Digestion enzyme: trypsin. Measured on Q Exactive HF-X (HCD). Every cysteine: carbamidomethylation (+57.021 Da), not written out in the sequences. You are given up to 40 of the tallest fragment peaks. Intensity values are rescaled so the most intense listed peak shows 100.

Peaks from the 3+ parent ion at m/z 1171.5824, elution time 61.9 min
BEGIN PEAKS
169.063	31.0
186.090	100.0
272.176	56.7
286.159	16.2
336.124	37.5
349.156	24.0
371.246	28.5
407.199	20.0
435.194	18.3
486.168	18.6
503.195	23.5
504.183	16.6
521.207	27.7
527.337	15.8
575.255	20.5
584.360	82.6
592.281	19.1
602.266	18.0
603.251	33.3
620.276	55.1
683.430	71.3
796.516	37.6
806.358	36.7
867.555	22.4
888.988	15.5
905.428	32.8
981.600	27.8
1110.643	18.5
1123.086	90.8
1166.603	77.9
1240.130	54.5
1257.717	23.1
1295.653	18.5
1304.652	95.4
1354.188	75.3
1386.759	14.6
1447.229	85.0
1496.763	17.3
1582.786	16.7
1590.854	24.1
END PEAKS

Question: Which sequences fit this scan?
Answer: GQYGDVWVEFSPNEEGKGFEFENAIVGGVVPR
Reliability: 0.99

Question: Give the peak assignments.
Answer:
- 186.090: b2
- 1304.652: y24(2+)
- 1123.086: y21(2+)
- 1447.229: y26(2+)
- 584.360: y6
- 1166.603: y22(2+)
- 1354.188: y25(2+)
- 683.430: y7
- 272.176: y2
- 620.276: b6
- 1240.130: y23(2+)
- 796.516: y8
- 336.124: int(YGD)
- 806.358: b7
- 603.251: b6-NH3
- 905.428: b8
- 169.063: b2-NH3
- 371.246: y3
- 981.600: y10
- 521.207: b5
- 1590.854: y15
- 349.156: b3
- 503.195: b5-H2O
- 1257.717: y12
- 867.555: y9
- 592.281: a6
- 1295.653: y24-H2O(2+)
- 1110.643: y11
- 435.194: int(YGDV)
- 602.266: b6-H2O
- 1496.763: y27(2+)
- 1582.786: y29(2+)
- 504.183: b5-NH3
- 286.159: int(VW)
- 527.337: y5
- 1386.759: y13

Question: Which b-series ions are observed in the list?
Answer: b2, b3, b5, b6, b7 and b8.

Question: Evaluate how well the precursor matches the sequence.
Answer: Using the theoretical m/z of 1171.5634, one obtains an error of +16.2 ppm.

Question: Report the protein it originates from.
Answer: Elongation factor G (fusA, A0A1D2JVD7, Brochothrix thermosphacta), residues 502 to 533.